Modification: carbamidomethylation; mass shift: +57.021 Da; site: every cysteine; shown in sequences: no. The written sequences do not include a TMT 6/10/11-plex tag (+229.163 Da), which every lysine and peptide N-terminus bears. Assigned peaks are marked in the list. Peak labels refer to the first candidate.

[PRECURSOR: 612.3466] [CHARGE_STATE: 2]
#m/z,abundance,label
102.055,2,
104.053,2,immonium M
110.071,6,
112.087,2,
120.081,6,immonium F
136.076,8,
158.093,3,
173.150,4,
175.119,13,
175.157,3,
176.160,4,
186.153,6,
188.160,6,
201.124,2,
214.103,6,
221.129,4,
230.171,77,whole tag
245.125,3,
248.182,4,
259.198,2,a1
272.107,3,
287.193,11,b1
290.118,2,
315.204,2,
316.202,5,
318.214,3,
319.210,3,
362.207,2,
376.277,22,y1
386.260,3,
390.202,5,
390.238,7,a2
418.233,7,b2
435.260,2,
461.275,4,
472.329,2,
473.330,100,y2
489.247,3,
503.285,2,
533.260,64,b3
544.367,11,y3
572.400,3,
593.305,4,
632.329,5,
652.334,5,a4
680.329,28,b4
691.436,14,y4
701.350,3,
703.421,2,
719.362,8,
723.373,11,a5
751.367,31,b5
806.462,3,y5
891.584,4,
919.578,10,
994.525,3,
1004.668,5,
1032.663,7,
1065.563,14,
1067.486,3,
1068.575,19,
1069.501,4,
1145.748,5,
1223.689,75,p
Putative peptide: GMDFAPK
Probability: 99%
Calculated mass: 1222.6786 Da
Error: +0.1 ppm
Matched intensity: 69%
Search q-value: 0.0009
Organism: Homo sapiens
Measured neutral mass: 1222.679 Da

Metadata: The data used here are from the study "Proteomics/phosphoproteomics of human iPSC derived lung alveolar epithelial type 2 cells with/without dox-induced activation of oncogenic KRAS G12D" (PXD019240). This sample is of Homo sapiens origin. Conditions of this sample: strain: iPSC line with NKX2-1 GFP and SFTPC tdTomato reporters; material: iPSC-derived alveolar epithelial type 2 cells; genotype: doxycycline-inducible KRAS G12D in AAVS1; extract: whole proteome; tmt mix: doxycycline vs vehicle. Proteins were proteolysed with trypsin. The data come from Q Exactive HF-X. Peaks come from MaxQuant's processed lists, in which most multiply charged fragments are given as 1+.